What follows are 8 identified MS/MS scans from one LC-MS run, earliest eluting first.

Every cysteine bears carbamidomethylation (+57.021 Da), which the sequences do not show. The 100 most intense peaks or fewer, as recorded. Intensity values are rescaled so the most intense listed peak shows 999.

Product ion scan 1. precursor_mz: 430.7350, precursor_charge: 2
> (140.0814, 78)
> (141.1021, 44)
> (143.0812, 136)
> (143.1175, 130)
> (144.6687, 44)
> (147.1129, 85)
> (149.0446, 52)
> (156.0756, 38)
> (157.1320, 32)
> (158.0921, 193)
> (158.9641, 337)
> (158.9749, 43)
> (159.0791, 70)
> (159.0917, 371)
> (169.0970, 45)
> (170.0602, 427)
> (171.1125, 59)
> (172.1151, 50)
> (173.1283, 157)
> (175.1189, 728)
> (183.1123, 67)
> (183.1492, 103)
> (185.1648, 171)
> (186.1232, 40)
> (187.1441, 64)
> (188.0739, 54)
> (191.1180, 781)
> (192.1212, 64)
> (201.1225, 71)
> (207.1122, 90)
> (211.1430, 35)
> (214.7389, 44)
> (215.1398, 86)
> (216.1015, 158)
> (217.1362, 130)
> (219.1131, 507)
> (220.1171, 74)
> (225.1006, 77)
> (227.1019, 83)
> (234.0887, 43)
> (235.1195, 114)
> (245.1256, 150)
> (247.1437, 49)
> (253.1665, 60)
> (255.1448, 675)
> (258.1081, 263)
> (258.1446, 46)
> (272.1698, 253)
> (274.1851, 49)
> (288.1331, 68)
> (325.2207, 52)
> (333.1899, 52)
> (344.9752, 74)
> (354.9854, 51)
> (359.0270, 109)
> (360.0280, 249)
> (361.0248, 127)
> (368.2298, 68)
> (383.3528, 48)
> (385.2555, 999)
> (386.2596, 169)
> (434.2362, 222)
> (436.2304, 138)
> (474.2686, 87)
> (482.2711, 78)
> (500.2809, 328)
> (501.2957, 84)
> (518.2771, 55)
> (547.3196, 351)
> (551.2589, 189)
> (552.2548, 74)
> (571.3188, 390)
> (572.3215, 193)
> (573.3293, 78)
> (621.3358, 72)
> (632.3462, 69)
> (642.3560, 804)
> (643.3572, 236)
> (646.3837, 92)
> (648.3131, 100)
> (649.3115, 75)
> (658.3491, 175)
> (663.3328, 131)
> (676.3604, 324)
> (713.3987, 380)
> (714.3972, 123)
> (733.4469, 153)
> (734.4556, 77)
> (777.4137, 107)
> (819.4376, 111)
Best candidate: FAAADLPR [99%]
Identified fragments: 175.1189 = y1 +R | 272.1698 = y2 +P | 385.2555 = y3 +L | 500.2809 = y4 +D | 571.3188 = y5 +A | 642.3560 = y6 +A | 713.3987 = y7 +A | 219.1131 = b2 +FA | 158.0921 = y1-NH3 | 255.1448 = y2-NH3 | 368.2298 = y3-NH3 | 482.2711 = y4-H2O | 191.1180 = a2 | 143.0812 = int AA | 183.1492 = int LP-CO | 211.1430 = int LP | 258.1081 = int AAD | 192.1212 = a2 iso1 | 220.1171 = b2 iso1 | 386.2596 = y3 iso1 | 572.3215 = y5 iso1 | 573.3293 = y5 iso2 | 643.3572 = y6 iso1 | 714.3972 = y7 iso1

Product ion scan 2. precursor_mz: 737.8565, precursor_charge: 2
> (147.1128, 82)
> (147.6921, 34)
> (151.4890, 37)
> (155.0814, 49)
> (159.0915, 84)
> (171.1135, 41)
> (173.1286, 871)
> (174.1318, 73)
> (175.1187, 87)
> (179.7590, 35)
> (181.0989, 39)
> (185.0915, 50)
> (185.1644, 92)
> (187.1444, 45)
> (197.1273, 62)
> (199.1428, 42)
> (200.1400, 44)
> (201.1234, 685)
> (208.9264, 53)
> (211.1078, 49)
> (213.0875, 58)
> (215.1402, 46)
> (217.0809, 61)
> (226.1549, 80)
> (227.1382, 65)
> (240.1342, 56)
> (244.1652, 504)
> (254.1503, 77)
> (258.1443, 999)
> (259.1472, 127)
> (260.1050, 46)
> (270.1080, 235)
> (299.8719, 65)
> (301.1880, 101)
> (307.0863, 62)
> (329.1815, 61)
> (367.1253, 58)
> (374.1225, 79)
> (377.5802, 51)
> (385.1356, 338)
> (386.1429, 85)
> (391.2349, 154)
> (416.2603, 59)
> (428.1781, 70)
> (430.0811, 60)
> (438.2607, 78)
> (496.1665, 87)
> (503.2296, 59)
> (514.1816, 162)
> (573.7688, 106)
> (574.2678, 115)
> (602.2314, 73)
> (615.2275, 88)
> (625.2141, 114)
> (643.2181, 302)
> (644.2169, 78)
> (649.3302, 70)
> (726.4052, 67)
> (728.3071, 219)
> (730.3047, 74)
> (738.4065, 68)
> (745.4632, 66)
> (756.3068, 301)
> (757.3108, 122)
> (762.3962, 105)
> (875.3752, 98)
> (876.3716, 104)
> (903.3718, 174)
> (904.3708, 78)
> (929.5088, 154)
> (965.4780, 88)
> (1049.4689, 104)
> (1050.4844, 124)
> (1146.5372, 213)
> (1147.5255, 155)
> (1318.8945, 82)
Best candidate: SLGAPGDDEELFPK [99%]
Identified fragments: 147.1128 = y1 +K | 244.1652 = y2 +P | 391.2349 = y3 +F | 762.3962 = y6 +EEL | 1049.4689 = y9 +GDD | 1146.5372 = y10 +P | 573.7688 = y10^2 | 201.1234 = b2 +SL | 258.1443 = b3 +G | 329.1815 = b4 +A | 226.1549 = y2-H2O | 227.1382 = y2-NH3 | 240.1342 = b3-H2O | 173.1286 = a2 | 301.1880 = a4 | 155.0814 = int PG | 171.1135 = int LG | 270.1080 = int PGD | 385.1356 = int PGDD | 643.2181 = int PGDDEE | 174.1318 = a2 iso1 | 259.1472 = b3 iso1 | 386.1429 = int PGDD iso1 | 574.2678 = y10^2 iso1 | 644.2169 = int PGDDEE iso1

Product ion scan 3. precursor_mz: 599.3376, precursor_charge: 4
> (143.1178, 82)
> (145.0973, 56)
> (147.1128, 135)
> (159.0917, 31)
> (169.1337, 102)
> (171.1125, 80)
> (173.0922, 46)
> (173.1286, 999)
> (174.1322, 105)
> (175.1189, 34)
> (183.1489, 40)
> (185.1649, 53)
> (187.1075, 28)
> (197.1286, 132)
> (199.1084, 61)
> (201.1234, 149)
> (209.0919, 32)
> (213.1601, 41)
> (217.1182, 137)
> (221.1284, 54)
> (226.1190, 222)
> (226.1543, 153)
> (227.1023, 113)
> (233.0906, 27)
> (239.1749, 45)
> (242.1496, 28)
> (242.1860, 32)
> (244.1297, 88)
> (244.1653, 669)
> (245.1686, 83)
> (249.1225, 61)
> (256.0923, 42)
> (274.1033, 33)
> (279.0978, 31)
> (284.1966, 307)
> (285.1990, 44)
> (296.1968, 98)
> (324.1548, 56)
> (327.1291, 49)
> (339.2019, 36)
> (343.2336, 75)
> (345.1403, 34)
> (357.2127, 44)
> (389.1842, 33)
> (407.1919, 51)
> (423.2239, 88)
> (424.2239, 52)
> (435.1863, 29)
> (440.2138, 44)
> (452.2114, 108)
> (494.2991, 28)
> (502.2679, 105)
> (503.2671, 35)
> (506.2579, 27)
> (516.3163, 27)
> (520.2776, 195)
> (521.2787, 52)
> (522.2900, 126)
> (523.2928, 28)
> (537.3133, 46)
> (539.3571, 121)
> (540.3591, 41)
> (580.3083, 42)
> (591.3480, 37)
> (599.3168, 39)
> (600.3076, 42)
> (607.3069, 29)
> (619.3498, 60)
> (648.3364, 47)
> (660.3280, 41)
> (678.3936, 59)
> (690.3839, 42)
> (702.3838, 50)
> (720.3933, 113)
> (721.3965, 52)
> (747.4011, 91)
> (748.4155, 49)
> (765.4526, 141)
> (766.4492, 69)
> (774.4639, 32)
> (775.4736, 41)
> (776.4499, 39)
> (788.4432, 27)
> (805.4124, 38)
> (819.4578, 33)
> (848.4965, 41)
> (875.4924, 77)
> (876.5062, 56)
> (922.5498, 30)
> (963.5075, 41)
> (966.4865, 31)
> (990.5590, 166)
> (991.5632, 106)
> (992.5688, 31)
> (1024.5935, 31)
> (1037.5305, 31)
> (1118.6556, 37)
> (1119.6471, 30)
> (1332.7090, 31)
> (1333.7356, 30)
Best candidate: SLYDKLVADGTIKPQPEPVVPK [99%]
Identified fragments: 147.1128 = y1 +K | 244.1653 = y2 +P | 343.2336 = y3 +V | 539.3571 = y5 +PV | 765.4526 = y7 +PE | 990.5590 = y9 +PQ | 1118.6556 = y10 +K | 788.4432 = y15^2 | 201.1234 = b2 +SL | 607.3069 = b5 +YDK | 720.3933 = b6 +L | 819.4578 = b7 +V | 226.1543 = y2-H2O | 748.4155 = y7-NH3 | 875.4924 = y8-H2O | 702.3838 = b6-H2O | 173.1286 = a2 | 256.0923 = int DGT-H2O | 274.1033 = int DGT | 284.1966 = int LVA | 296.1968 = int PVV | 324.1548 = int PEP | 345.1403 = int ADGT | 357.2127 = int DKL | 407.1919 = int YDK | 423.2239 = int PEPV | 452.2114 = int PQPE | 520.2776 = int LYDK | 522.2900 = int PEPVV | 648.3364 = int PQPEPV | 174.1322 = a2 iso1 | 245.1686 = y2 iso1 | 285.1990 = int LVA iso1 | 424.2239 = int PEPV iso1 | 521.2787 = int LYDK iso1 | 523.2928 = int PEPVV iso1 | 540.3591 = y5 iso1 | 721.3965 = b6 iso1 | 766.4492 = y7 iso1 | 991.5632 = y9 iso1 | 992.5688 = y9 iso2

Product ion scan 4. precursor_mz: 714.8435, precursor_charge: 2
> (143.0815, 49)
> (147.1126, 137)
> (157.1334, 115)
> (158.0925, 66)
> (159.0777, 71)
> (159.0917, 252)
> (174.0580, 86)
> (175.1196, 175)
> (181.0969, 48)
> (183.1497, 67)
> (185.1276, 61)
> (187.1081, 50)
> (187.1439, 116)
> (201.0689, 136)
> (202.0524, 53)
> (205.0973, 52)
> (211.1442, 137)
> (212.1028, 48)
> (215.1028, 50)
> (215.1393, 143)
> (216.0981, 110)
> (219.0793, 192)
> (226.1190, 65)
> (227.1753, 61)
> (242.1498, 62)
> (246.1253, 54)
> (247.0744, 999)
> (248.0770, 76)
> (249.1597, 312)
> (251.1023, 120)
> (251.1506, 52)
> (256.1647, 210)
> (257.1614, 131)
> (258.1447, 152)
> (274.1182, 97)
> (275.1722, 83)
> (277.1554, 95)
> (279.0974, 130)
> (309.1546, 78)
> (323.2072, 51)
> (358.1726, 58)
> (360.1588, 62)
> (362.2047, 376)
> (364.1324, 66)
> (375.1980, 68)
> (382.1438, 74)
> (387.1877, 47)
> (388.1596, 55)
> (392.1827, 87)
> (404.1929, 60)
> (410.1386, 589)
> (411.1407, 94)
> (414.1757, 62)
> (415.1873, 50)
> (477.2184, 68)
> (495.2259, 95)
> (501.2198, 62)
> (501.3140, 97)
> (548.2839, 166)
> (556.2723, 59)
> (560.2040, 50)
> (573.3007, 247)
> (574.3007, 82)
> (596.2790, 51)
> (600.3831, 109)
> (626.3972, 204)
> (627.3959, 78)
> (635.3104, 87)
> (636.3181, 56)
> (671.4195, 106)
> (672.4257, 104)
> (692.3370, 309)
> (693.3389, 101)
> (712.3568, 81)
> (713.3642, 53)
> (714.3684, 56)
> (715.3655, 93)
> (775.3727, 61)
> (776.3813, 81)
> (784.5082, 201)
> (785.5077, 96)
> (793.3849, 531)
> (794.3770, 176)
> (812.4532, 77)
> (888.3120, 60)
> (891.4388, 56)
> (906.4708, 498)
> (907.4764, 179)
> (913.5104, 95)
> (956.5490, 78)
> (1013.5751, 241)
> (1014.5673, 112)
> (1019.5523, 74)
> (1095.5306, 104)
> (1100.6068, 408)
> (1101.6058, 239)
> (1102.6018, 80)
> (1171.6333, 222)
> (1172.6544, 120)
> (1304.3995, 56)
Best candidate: MDYIITGSWSQK [99%]
Identified fragments: 147.1126 = y1 +K | 275.1722 = y2 +Q | 362.2047 = y3 +S | 548.2839 = y4 +W | 635.3104 = y5 +S | 692.3370 = y6 +G | 793.3849 = y7 +T | 906.4708 = y8 +I | 1019.5523 = y9 +I | 247.0744 = b2 +MD | 410.1386 = b3 +Y | 794.3770 = b7 | 257.1614 = y2-H2O | 258.1447 = y2-NH3 | 775.3727 = y7-H2O | 219.0793 = a2 | 382.1438 = a3 | 392.1827 = int DYI | 159.0917 = Imm-W | 248.0770 = b2 iso1 | 411.1407 = b3 iso1 | 636.3181 = y5 iso1 | 693.3389 = y6 iso1 | 907.4764 = y8 iso1
Probable second peptide in the scan: AALASGGDLAVAALAR (2+), giving 143.0815 = b2 | 175.1196 = y1 | 256.1647 = b3 | 501.3140 = y5 | 600.3831 = y6 | 671.4195 = y7 | 784.5082 = y8 | 956.5490 = y10 | 1013.5751 = y11 | 1100.6068 = y12

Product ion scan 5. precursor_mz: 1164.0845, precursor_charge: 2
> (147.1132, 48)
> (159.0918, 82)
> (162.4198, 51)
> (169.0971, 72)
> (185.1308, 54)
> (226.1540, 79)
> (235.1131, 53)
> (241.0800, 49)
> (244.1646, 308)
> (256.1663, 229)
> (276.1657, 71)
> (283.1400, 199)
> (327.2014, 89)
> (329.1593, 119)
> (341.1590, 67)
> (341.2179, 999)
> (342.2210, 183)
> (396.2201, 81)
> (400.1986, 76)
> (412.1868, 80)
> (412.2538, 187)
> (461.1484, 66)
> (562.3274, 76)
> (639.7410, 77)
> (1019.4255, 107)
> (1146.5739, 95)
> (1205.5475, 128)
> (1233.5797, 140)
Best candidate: AAIAWGPGQELSYEDVEVAPPK [90%]
Identified fragments: 147.1132 = y1 +K | 244.1646 = y2 +P | 341.2179 = y3 +P | 412.2538 = y4 +A | 1146.5739 = y10 | 1233.5797 = y11 +S | 256.1663 = b3 +AAI | 327.2014 = b4 +A | 226.1540 = y2-H2O | 169.0971 = int AP | 283.1400 = int PGQ | 341.1590 = int WGP | 159.0918 = Imm-W | 342.2210 = y3 iso1

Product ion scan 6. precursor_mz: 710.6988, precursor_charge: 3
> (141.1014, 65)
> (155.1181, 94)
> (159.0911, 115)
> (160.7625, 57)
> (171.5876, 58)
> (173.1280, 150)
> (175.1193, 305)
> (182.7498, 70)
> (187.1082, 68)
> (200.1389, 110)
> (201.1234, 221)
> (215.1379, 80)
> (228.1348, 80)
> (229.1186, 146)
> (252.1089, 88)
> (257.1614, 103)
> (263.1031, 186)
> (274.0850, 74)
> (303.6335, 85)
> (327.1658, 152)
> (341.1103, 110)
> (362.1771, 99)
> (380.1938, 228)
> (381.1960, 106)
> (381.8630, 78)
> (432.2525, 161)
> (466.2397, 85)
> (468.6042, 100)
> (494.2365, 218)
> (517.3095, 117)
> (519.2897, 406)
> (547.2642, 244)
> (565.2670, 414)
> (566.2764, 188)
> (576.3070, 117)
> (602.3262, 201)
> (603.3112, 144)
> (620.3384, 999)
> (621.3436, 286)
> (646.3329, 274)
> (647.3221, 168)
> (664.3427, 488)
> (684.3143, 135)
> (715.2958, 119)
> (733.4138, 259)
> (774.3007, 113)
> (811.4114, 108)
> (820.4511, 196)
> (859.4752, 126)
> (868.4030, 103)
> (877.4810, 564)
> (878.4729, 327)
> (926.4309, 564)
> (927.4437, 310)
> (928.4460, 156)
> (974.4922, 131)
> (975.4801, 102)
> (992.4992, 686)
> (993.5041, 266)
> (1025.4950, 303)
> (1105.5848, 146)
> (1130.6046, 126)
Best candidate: ELHNAVFDVIDGSITSGTVR [99%]
Identified fragments: 175.1193 = y1 +R | 432.2525 = y4 +GTV | 519.2897 = y5 +S | 620.3384 = y6 +T | 733.4138 = y7 +I | 820.4511 = y8 +S | 877.4810 = y9 +G | 992.4992 = y10 +D | 1105.5848 = y11 +I | 380.1938 = b3 +ELH | 494.2365 = b4 +N | 565.2670 = b5 +A | 664.3427 = b6 +V | 811.4114 = b7 +F | 926.4309 = b8 +D | 1025.4950 = b9 +V | 257.1614 = y2-NH3 | 602.3262 = y6-H2O | 603.3112 = y6-NH3 | 859.4752 = y9-H2O | 974.4922 = y10-H2O | 975.4801 = y10-NH3 | 362.1771 = b3-H2O | 547.2642 = b5-H2O | 646.3329 = b6-H2O | 647.3221 = b6-NH3 | 215.1379 = a2 | 466.2397 = a4 | 173.1280 = int SI-CO | 201.1234 = int SI | 229.1186 = int ID | 252.1089 = int HN | 263.1031 = int FD | 381.1960 = b3 iso1 | 621.3436 = y6 iso1 | 993.5041 = y10 iso1

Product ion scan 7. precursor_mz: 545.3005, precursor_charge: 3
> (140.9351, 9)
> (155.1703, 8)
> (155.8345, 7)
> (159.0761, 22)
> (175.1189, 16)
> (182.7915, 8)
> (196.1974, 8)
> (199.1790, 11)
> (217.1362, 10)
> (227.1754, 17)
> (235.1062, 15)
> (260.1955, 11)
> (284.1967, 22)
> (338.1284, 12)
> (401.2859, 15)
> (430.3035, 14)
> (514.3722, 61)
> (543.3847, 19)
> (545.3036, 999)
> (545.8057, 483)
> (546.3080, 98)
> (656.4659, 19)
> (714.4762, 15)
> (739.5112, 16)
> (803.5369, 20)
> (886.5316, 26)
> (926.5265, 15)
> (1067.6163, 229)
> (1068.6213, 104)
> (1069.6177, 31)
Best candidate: YAGEDIVGDTVLLLR [90%]
Identified fragments: 175.1189 = y1 +R | 401.2859 = y3 +LL | 514.3722 = y4 +L | 714.4762 = y6 +TV | 886.5316 = y8 +GD | 235.1062 = b2 +YA

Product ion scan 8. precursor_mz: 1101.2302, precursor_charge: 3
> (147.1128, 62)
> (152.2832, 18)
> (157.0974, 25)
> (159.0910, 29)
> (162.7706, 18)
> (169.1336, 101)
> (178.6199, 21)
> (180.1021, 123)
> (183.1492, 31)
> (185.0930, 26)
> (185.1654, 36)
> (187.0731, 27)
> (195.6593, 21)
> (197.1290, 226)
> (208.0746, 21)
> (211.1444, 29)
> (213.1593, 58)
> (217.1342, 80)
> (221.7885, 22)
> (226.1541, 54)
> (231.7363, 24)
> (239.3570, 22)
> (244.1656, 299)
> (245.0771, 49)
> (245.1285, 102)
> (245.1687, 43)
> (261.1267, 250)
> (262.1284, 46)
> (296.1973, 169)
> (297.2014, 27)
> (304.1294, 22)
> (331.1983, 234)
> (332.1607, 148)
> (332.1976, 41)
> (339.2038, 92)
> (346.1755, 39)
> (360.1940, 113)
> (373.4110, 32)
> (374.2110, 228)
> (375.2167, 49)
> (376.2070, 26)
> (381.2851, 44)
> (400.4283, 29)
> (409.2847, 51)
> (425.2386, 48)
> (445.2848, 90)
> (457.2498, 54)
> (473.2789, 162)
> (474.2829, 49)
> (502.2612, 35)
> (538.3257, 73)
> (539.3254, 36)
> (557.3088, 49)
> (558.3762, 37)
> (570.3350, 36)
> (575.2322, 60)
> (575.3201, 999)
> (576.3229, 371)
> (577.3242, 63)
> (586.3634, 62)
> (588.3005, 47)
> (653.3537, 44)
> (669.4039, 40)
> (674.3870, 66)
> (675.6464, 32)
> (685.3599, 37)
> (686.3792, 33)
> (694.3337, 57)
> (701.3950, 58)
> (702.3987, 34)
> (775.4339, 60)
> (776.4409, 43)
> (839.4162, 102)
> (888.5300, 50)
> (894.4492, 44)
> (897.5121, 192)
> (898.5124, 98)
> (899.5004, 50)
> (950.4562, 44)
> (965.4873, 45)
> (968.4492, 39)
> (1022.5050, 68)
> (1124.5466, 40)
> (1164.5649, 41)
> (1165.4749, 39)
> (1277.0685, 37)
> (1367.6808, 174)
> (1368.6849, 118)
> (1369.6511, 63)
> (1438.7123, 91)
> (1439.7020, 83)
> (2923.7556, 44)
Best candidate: LM(+15.99)LVLDPVPVVIEDADEFDGTEITVPFSPK [90%]
Identified fragments: 147.1128 = y1 +K | 244.1656 = y2 +P | 331.1983 = y3 +S | 575.3201 = y5 +PF | 674.3870 = y6 +V | 775.4339 = y7 +T | 261.1267 = b2 +LM(+15.99) | 374.2110 = b3 +L | 473.2789 = b4 +V | 586.3634 = b5 +L | 701.3950 = b6 +D | 897.5121 = b8 +PV | 226.1541 = y2-H2O | 157.0974 = y3-H2O^2 | 557.3088 = y5-H2O | 197.1290 = b2-CH4SO | 445.2848 = a4 | 185.0930 = int SP | 185.1654 = int LV-CO | 187.0731 = int DA | 213.1593 = int LV | 217.1342 = int PF-CO | 245.0771 = int ED | 245.1285 = int PF | 296.1973 = int VPV | 332.1607 = int PFS | 360.1940 = int M(+15.99)LV | 425.2386 = int VLDP | 538.3257 = int PVVIE | 653.3537 = int PVVIED | 245.1687 = y2 iso1 | 262.1284 = b2 iso1 | 297.2014 = int VPV iso1 | 375.2167 = b3 iso1 | 474.2829 = b4 iso1 | 539.3254 = int PVVIE iso1 | 576.3229 = y5 iso1 | 577.3242 = y5 iso2 | 702.3987 = b6 iso1 | 776.4409 = y7 iso1 | 898.5124 = b8 iso1

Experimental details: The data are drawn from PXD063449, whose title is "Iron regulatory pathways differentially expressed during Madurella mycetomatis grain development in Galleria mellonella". Species sampled: Madurella mycetomatis. Experimental condition: strain: MM55; material: mycelia; treatment: iron limitation; time: 7 days; medium: iron-deplete yeast nitrogen base with glucose and glutamine, pH 6.5; extract: SDS lysate, FASP tryptic digest. Cleaved with trypsin. MS/MS on Q Exactive, fragmentation by HCD.